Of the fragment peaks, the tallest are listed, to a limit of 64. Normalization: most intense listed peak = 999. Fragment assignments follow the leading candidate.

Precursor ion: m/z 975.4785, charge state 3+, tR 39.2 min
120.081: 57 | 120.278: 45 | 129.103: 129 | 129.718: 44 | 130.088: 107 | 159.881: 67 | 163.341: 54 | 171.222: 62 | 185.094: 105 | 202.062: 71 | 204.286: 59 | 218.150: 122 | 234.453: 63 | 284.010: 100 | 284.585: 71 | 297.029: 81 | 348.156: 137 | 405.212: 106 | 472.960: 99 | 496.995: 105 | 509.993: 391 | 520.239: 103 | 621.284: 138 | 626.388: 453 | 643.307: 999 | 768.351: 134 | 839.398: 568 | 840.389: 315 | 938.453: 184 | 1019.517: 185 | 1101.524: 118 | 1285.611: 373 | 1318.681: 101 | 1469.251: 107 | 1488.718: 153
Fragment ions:
- y3 +TER, 405.21
- y4 +D, 520.24
- y5 +T, 621.28
- y6 +F, 768.35
- y7 +A, 839.40
- y8 +V, 938.45
- y9 +Y, 1101.52
- y11 +PS, 1285.61
- y11²⁺, 643.31
- internal PS, 185.09
- internal PSY, 348.16
- imm(F), 120.08
Candidate peptides:
  [Acetyl]-GKVEIIANDQGNRTTPSYVAFTDTER [90%]
PTMs: acetylation on the N-terminus
Bond coverage: 8 of 25
Neutral mass: 2923.414 Da
Stretches of unproven order: G1-T15, P16-S17, T24-R26

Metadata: Sample: Homo sapiens. Fragmentation method: HCD.